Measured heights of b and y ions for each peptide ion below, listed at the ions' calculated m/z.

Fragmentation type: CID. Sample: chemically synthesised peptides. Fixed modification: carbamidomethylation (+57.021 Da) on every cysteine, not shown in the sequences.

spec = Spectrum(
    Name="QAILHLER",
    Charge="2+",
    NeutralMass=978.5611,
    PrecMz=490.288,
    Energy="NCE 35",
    x=[175.119, 200.103, 277.656, 282.169, 304.162, 313.187, 334.198, 390.740, 403.232, 417.246, 426.259, 426.271, 554.305, 563.330, 667.389, 676.414, 780.473, 805.457, 851.510],
    relInt=[25, 23, 24, 1, 21, 64, 32, 27, 1, 45, 31, 31, 95, 16, 100, 9, 72, 24, 7],
    ann=["y1", "b2", "y4(2+)", "b5(2+)", "y2", "b3", "y5(2+)", "y6(2+)", "b7(2+)", "y3", "y7(2+)", "b4", "y4", "b5", "y5", "b6", "y6", "b7", "y7"]
)

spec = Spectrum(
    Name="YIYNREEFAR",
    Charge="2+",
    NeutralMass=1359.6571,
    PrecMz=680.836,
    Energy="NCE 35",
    x=[246.156, 277.155, 355.685, 393.224, 404.209, 420.206, 440.218, 461.230, 484.727, 522.267, 542.762, 554.261, 558.261, 593.780, 599.304, 651.310, 710.362, 807.411, 839.405, 921.454, 968.447, 1084.517, 1115.516, 1186.553],
    relInt=[3, 14, 1, 80, 5, 1, 3, 3, 1, 60, 17, 3, 1, 2, 7, 44, 15, 2, 45, 2, 100, 2, 22, 58],
    ann=["y2", "b2", "b5(2+)", "y3", "y6(2+)", "b6(2+)", "b3", "y7(2+)", "b7(2+)", "y4", "y8(2+)", "b4", "b8(2+)", "b9(2+)", "y9(2+)", "y5", "b5", "y6", "b6", "y7", "b7", "y8", "b8", "b9"]
)

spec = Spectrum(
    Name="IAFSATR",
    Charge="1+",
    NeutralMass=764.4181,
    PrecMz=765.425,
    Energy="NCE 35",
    x=[276.167, 332.197, 347.204, 419.229, 434.236, 490.266, 581.304, 591.314, 652.341],
    relInt=[22, 13, 25, 17, 41, 56, 100, 24, 54],
    ann=["y2", "b3", "y3", "b4", "y4", "b5", "y5", "b6", "y6"]
)

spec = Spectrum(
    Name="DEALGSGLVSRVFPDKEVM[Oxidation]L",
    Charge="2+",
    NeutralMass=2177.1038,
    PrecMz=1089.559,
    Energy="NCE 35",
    x=[316.114, 378.206, 429.198, 486.219, 507.248, 543.283, 573.251, 592.817, 625.334, 630.273, 635.343, 666.351, 714.878, 718.384, 743.357, 750.370, 772.391, 774.926, 803.437, 836.439, 842.425, 847.423, 875.464, 900.960, 929.457, 932.006, 950.494, 967.524, 994.491, 1024.012, 1032.046, 1093.560, 1184.627, 1249.661, 1331.695, 1336.693, 1428.748, 1435.761, 1543.775, 1548.845, 1605.867, 1671.870, 1692.899, 1749.920, 1800.913, 1863.004, 1899.981],
    relInt=[1, 1, 1, 2, 1, 1, 1, 1, 1, 1, 10, 1, 1, 1, 5, 2, 1, 1, 2, 2, 4, 43, 8, 20, 3, 8, 30, 12, 13, 24, 55, 1, 19, 2, 100, 11, 4, 7, 21, 1, 3, 9, 1, 3, 4, 1, 1],
    ann=["b3", "y3", "b4", "b5", "y4", "b11(2+)", "b6", "b12(2+)", "y10(2+)", "b7", "y5", "b13(2+)", "b14(2+)", "y12(2+)", "b8", "y6", "b15(2+)", "y13(2+)", "y14(2+)", "b16(2+)", "b9", "y7", "y16(2+)", "b17(2+)", "b10", "y17(2+)", "b18(2+)", "y18(2+)", "y8", "b19(2+)", "y19(2+)", "y9", "b12", "y10", "b13", "y11", "b14", "y12", "b15", "y13", "y14", "b16", "y15", "y16", "b17", "y17", "b18"]
)

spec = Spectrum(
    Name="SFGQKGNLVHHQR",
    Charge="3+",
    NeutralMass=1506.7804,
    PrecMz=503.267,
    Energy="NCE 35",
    x=[152.092, 175.119, 220.622, 235.108, 289.151, 292.129, 303.156, 303.178, 338.686, 360.177, 395.228, 416.719, 420.188, 440.236, 452.249, 466.253, 480.760, 534.783, 544.807, 548.283, 577.295, 603.312, 605.304, 608.837, 637.347, 667.342, 676.364, 710.881, 719.347, 789.448, 832.431, 903.491, 931.500, 960.512, 1068.558, 1088.607],
    relInt=[1, 4, 6, 15, 40, 4, 13, 13, 8, 1, 4, 7, 6, 50, 7, 3, 33, 18, 36, 3, 75, 10, 1, 7, 100, 7, 11, 2, 6, 1, 23, 1, 17, 2, 3, 1],
    ann=["y2(2+)", "y1", "y3(2+)", "b2", "y4(2+)", "b3", "b6(2+)", "y2", "y5(2+)", "b7(2+)", "y6(2+)", "b8(2+)", "b4", "y3", "y7(2+)", "b9(2+)", "y8(2+)", "b10(2+)", "y9(2+)", "b5", "y4", "b11(2+)", "b6", "y10(2+)", "y11(2+)", "b12(2+)", "y5", "y12(2+)", "b7", "y6", "b8", "y7", "b9", "y8", "b10", "y9"]
)

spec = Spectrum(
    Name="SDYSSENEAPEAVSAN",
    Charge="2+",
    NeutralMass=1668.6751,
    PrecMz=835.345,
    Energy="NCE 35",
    x=[366.130, 390.198, 453.162, 461.235, 540.194, 590.278, 669.236, 687.331, 758.368, 783.279, 887.411, 912.322, 983.359, 1001.453, 1080.412, 1130.496, 1209.454, 1217.528, 1280.491, 1304.560, 1379.560, 1467.623, 1537.629],
    relInt=[3, 3, 2, 4, 1, 1, 25, 100, 45, 5, 4, 31, 73, 15, 1, 3, 9, 9, 4, 7, 2, 1, 1],
    ann=["b3", "y4", "b4", "y5", "b5", "y6", "b6", "y7", "y8", "b7", "y9", "b8", "b9", "y10", "b10", "y11", "b11", "y12", "b12", "y13", "b13", "y14", "b15"]
)

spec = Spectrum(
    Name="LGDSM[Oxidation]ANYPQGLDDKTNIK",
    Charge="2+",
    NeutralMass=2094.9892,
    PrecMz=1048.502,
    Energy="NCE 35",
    x=[373.172, 374.240, 475.287, 502.275, 520.207, 566.304, 591.244, 603.382, 614.830, 696.362, 705.287, 718.409, 753.383, 788.902, 811.362, 833.436, 862.420, 868.351, 905.936, 918.907, 946.520, 963.449, 965.403, 975.449, 991.960, 1003.542, 1093.462, 1131.600, 1150.483, 1228.653, 1263.567, 1378.594, 1391.717, 1493.621, 1505.759, 1576.797, 1621.716, 1722.764, 1723.832, 1836.807, 1949.891],
    relInt=[1, 3, 8, 2, 3, 2, 2, 20, 2, 2, 4, 23, 1, 5, 1, 21, 3, 18, 47, 4, 3, 7, 2, 12, 3, 19, 5, 2, 1, 100, 4, 10, 18, 8, 8, 5, 1, 1, 1, 1, 1],
    ann=["b4", "y3", "y4", "y9(2+)", "b5", "y10(2+)", "b6", "y5", "y11(2+)", "y12(2+)", "b7", "y6", "y13(2+)", "y14(2+)", "b15(2+)", "y7", "y15(2+)", "b8", "y16(2+)", "b17(2+)", "y8", "y17(2+)", "b9", "b18(2+)", "y18(2+)", "y9", "b10", "y10", "b11", "y11", "b12", "b13", "y12", "b14", "y13", "y14", "b15", "b16", "y15", "b17", "b18"]
)

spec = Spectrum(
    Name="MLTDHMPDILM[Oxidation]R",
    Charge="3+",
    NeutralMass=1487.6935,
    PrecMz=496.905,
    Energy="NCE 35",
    x=[175.119, 218.123, 245.132, 274.665, 299.636, 322.154, 332.178, 346.180, 365.157, 380.705, 413.683, 435.238, 446.225, 461.206, 471.196, 514.754, 527.738, 548.323, 572.268, 584.280, 598.265, 622.792, 657.798, 663.349, 679.334, 729.306, 760.402, 891.443, 941.386, 1028.502, 1054.470],
    relInt=[1, 2, 8, 1, 1, 2, 1, 1, 2, 15, 1, 5, 3, 1, 2, 4, 2, 3, 2, 1, 3, 100, 1, 2, 33, 3, 8, 1, 1, 1, 1],
    ann=["y1", "y3(2+)", "b2", "y4(2+)", "b5(2+)", "y2", "y5(2+)", "b3", "b6(2+)", "y6(2+)", "b7(2+)", "y3", "y7(2+)", "b4", "b8(2+)", "y8(2+)", "b9(2+)", "y4", "y9(2+)", "b10(2+)", "b5", "y10(2+)", "b11(2+)", "y5", "y11(2+)", "b6", "y6", "y7", "b8", "y8", "b9"]
)

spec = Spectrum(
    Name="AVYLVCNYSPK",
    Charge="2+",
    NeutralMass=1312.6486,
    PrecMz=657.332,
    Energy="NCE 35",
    x=[244.166, 331.198, 334.176, 384.671, 434.205, 447.260, 494.261, 546.329, 572.279, 608.304, 621.813, 706.359, 768.334, 820.402, 867.403, 980.487, 983.466, 1070.498, 1143.550, 1167.550, 1242.619],
    relInt=[14, 35, 20, 1, 2, 26, 10, 29, 100, 16, 6, 8, 69, 6, 53, 26, 31, 23, 13, 3, 1],
    ann=["y2", "y3", "b3", "y6(2+)", "y7(2+)", "b4", "y4", "b5", "y9(2+)", "y5", "y10(2+)", "b6", "y6", "b7", "y7", "y8", "b8", "b9", "y9", "b10", "y10"]
)

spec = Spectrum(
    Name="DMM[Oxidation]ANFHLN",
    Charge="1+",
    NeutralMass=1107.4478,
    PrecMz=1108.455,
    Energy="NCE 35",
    x=[383.204, 394.110, 465.147, 530.272, 579.190, 644.315, 715.352, 726.259, 862.388, 863.317, 976.402, 993.428],
    relInt=[8, 1, 1, 5, 1, 5, 6, 8, 5, 48, 100, 24],
    ann=["y3", "b3", "b4", "y4", "b5", "y5", "y6", "b6", "y7", "b7", "b8", "y8"]
)